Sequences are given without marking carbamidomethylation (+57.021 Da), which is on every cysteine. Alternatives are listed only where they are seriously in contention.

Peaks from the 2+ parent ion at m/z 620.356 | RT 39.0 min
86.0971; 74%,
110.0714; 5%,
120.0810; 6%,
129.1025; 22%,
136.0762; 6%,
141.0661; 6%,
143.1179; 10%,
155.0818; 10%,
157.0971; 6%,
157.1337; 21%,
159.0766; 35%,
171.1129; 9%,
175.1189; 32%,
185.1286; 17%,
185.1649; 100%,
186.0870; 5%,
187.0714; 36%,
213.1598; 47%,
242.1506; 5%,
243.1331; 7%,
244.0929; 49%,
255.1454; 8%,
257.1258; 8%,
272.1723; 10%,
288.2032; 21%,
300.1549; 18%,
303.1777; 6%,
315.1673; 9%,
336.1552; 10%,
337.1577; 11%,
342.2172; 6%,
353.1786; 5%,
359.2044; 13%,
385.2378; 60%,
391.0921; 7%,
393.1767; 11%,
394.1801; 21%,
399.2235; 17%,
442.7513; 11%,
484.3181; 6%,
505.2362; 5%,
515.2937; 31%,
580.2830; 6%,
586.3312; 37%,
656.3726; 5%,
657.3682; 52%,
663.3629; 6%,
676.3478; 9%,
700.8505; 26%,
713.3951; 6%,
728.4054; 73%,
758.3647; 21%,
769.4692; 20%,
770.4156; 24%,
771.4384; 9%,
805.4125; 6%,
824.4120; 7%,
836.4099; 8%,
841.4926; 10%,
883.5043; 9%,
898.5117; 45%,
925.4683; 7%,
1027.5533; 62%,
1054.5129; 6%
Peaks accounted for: 86.0971 is L/I immonium; 129.1025 is internal GV-CO; 143.1179 is internal GL-CO; 157.0971 is internal GV; 157.1337 is internal LA-CO; 159.0766 is internal EG-CO; 171.1129 is internal GL; 175.1189 is y1; 185.1286 is internal LA; 185.1649 is a2; 187.0714 is internal EG; 213.1598 is b2; 242.1506 is internal GLA; 243.1331 is internal IE; 255.1454 is y2-NH3; 272.1723 is y2; 300.1549 is internal IEG; 315.1673 is internal AGVS; 359.2044 is y3; 399.2235 is b4; 515.2937 is y5; 586.3312 is y6; 657.3682 is y7; 728.4054 is y8; 841.4926 is y9; 898.5117 is y10; 1027.5533 is y11
Call: VIEGLAAAGVSPR
Conf.: firm
Modifications: none | Intensity explained: 64% | Bonds covered: 10 of 12 | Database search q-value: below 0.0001 | Species: Frankia alni | Neutral mass: 1238.697 Da

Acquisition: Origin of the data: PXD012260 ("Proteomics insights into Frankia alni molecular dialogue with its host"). Sample from Frankia alni ACN14a. Sample details: strain: ACN14a. Cleaved with trypsin. MS used: Q Exactive.